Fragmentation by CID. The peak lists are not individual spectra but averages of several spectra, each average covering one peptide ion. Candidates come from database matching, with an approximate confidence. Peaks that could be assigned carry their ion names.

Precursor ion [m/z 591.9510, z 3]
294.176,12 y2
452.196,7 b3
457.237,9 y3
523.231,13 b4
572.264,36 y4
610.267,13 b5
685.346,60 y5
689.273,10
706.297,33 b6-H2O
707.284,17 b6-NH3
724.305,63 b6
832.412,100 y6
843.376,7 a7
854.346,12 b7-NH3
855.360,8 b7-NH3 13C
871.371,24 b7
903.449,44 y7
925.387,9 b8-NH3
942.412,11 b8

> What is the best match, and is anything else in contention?
QHWASNFAFLDYFK, probability 0.99

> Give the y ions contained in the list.
y2, y3, y4, y5, y6 and y7.

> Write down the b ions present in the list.
b3, b4, b5, b6, b7 and b8.

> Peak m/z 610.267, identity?
m/z: 610.267 | Ion: b5 | Description: the first 5 residues (QHWAS), charge 1+